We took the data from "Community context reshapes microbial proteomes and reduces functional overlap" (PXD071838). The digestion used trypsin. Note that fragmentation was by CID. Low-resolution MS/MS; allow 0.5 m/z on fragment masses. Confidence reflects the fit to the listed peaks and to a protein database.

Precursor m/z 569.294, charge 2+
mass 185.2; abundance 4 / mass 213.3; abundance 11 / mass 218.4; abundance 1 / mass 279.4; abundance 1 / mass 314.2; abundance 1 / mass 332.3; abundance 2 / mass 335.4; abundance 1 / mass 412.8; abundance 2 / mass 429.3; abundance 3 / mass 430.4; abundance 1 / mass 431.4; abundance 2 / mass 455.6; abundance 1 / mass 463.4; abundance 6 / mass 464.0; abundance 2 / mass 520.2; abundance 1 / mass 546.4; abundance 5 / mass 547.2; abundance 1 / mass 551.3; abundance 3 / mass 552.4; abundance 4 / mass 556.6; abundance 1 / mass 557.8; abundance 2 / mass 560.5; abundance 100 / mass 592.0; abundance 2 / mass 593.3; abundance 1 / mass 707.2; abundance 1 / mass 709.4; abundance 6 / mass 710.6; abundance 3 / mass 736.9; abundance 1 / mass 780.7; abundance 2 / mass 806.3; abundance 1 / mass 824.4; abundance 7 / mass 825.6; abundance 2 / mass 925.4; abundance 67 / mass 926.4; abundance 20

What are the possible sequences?
IVTDYDVNAK
Estimated confidence: secure, 99%

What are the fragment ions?
a2 185.2
b2 213.3
y3 332.3
b4 429.3
y8^2+ 463.4
y5 546.4
p-H2O^2+ 560.5
y6 709.4
y7 824.4
y8 925.4
y8 isotope 926.4

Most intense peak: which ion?
The signal at m/z 560.5 corresponds to p-H2O^2+, namely the whole peptide after loss of water.

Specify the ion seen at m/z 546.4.
m/z: 546.4 | Ion: y5 | Description: the last 5 residues (DVNAK), charge 1+